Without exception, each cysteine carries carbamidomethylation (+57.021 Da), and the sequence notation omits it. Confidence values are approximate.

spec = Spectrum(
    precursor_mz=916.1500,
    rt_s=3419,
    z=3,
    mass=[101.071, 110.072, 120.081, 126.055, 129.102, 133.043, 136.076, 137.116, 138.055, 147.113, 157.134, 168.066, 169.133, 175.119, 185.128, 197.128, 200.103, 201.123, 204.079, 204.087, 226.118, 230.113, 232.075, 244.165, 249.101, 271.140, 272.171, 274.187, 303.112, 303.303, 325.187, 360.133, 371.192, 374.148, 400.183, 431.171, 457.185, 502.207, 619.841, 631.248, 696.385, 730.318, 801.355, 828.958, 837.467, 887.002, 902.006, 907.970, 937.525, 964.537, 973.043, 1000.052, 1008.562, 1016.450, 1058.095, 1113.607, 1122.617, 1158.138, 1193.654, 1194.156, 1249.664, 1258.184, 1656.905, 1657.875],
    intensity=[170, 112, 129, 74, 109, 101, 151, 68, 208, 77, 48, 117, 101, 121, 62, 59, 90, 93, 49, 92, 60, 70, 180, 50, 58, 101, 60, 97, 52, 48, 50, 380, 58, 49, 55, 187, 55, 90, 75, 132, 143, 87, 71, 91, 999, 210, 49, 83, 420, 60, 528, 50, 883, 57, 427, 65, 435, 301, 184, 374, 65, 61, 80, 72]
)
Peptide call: CAQAAEVAATVPGAGVGNVGLRPPMVPR picked at isotope +1 - 90%
Formula: C117H197N37O35S2 | Theoretical neutral mass: 2744.4214 Da | Explained intensity: 78% | Bonds covered: 13 of 27 | From protein: Lysophosphatidylcholine acyltransferase 2 (LPCAT2, Q7L5N7) | Position in protein: 4-31
Peak annotations:
y17²⁺: 837.467
y21²⁺: 1008.562
y20²⁺: 973.043
y23²⁺: 1122.617
y22²⁺: 1058.095
y19²⁺: 937.525
b3: 360.133
y25²⁺+i: 1194.156
y24²⁺: 1158.138
y18²⁺: 887.002
b4: 431.171
y25²⁺: 1193.654
b2: 232.075
Imm-Q: 101.071
y6: 696.385
b6: 631.248
y1: 175.119
int(VP-CO): 169.133
a1: 133.043
int(AQA): 271.140
int(TV): 201.123
y17-NH3²⁺: 828.958
b5: 502.207
int(AQ): 200.103
b7: 730.318
y17-NH3: 1656.905
b8: 801.355
y23-H2O²⁺: 1113.607
int(PGA): 226.118
y2: 272.171
y20-NH3²⁺: 964.537
int(VP): 197.128
int(AAEV): 371.192
int(QAAE): 400.183
int(VPGA): 325.187
y21-NH3²⁺: 1000.052
a2: 204.079

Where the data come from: Taxon: Homo sapiens. The sample: strain: HEK293; material: cells; extract: total proteome; method: SILAC labelling; fraction: 04. Proteins were cut into peptides with trypsin. Peptides were fragmented with HCD.